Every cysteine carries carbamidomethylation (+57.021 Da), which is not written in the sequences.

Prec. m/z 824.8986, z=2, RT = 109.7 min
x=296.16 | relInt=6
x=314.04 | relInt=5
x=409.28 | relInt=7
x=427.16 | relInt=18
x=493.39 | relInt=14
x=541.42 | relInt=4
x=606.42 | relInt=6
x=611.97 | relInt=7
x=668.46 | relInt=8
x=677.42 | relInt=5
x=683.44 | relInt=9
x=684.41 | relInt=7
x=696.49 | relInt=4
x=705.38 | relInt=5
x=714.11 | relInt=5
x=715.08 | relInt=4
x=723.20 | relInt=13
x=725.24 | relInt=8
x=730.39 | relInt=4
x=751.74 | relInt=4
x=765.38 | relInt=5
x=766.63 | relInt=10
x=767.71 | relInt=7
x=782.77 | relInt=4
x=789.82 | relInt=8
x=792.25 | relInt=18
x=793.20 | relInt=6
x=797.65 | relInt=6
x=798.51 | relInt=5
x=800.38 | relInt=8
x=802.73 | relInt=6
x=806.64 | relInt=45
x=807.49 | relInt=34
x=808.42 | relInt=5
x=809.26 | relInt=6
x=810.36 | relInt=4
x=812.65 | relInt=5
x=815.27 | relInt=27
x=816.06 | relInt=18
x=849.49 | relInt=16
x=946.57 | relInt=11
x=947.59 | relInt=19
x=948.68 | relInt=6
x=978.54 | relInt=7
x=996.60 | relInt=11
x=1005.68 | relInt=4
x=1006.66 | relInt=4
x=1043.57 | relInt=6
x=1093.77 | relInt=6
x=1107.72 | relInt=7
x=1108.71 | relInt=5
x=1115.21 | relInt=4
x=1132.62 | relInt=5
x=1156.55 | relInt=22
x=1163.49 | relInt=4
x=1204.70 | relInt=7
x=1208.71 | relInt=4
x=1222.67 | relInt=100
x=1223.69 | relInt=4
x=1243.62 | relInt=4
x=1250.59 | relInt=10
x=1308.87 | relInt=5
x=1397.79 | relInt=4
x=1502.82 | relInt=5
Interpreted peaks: 493.39 y5 | 606.42 y6 | 677.42 y7 | 792.25 y8 | 849.49 y9 | 996.60 y10 | 1222.67 y12 | 611.97 y12++ | 668.46 y13++ | 725.24 y14++ | 314.04 b3 | 427.16 b4 | 800.38 b7 | 1043.57 b10 | 1156.55 b11 | 1243.62 b12 | 1502.82 b15 | 978.54 y10-H2O | 1107.72 y11-H2O | 1204.70 y12-H2O | 296.16 b3-H2O | 409.28 b4-H2O | 1397.79 b14-H2O | 793.20 y8 13C | 1108.71 y11-H2O 13C | 1223.69 y12 13C
Candidate sequences:
- [+27.9949]-NGNLPEFGDAISTASK | 85%
Monoisotopic mass: 1647.7740 Da
Matched intensity: 48%
Cleavages seen: 11 of 15
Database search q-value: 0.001
Protein: Talin-1 (TLN1, Q9Y490)
Residues: 1416-1431
Organism: Homo sapiens
Neutral mass: 1647.783 Da
Order taken from the database: N1-G2, P5-E6, T13-S15

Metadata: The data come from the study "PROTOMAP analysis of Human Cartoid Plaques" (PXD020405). Species sampled: Homo sapiens. The study compares the proteome of ruptured (ulcerated) regions of human carotid atherosclerotic plaques with stable plaque tissue from the same specimens, using the PROTOMAP approach. Recorded for this sample: material: carotid atherosclerotic plaque tissue; clinical group: carotid atherosclerosis; method: SDS-PAGE in-gel tryptic digest, label-free LC-MS/MS; fraction: gel band 1. Proteolytic enzyme: trypsin. Frag. method: CID. Expect fragment mass errors of up to 0.5 m/z.